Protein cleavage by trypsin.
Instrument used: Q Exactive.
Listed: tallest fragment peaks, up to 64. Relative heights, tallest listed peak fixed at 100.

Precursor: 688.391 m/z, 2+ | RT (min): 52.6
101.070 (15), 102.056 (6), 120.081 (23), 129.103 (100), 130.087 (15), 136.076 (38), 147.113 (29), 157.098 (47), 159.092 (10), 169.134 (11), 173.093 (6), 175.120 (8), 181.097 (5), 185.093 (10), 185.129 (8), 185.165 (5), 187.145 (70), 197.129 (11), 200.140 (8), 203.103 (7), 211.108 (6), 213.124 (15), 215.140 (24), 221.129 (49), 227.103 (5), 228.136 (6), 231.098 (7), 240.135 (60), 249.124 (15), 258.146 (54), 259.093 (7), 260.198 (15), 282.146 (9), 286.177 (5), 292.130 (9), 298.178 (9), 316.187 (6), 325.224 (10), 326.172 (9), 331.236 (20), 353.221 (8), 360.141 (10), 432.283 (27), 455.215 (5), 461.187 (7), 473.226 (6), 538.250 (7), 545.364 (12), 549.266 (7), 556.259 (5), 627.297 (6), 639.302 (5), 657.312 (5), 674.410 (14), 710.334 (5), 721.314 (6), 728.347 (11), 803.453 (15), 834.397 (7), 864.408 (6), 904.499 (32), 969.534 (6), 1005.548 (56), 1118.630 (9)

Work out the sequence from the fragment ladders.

Precursor: m/z 688.391; charge: 2+; neutral mass: 1374.767 Da.

y series from the C-terminal end, starting value H2O + H+ (19.018):
y1 147.113: +128.095 = K
y2 260.198: +113.085 = L/I
y3 331.236: +71.038 = A
y4 432.283: +101.047 = T
y5 545.364: +113.081 = L/I
y6 674.410: +129.046 = E
y7 803.453: +129.043 = E
y8 904.499: +101.046 = T
y9 1005.548: +101.049 = T
y10 1118.630: +113.082 = L/I
Step from the final y ion to the whole peptide (MH+): 257.14 = a gap that could be E + K, or R + T

b ions, from the N-terminus, starting at a proton (1.007):
b(n) 157.098: +156.091 = a gap that could be R, or G + V
b(n) 258.146: +101.048 = T

Partial sequence: [gap 156.091]TLTTEELTALK. Any L could be I.

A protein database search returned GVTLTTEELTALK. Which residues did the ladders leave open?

Gap 156.091 -> GV (156.090)
The peptide's calculated mass is 1374.761 Da.

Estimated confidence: 99%
What each peak is: 102.056: E immonium, 129.103: a2+, 130.087: y1-NH3+, 147.113: y1+, 157.098: b2+, 173.093: TA internal, 185.093: TT-H2O internal, 185.129: AL internal, 187.145: TL-CO internal, 197.129: TL-H2O internal, 203.103: TT internal, 215.140: TL internal, 231.098: TE internal, 240.135: b3-H2O+, 258.146: b3+, 259.093: EE internal, 260.198: y2+, 286.177: LTA internal, 298.178: TLT-H2O internal, 316.187: TLT internal, 331.236: y3+, 353.221: b4-H2O+, 360.141: TEE internal, 432.283: y4+, 461.187: TTEE internal, 473.226: TEEL internal, 545.364: y5+, 674.410: y6+, 803.453: y7+, 904.499: y8+, 1005.548: y9+, 1118.630: y10+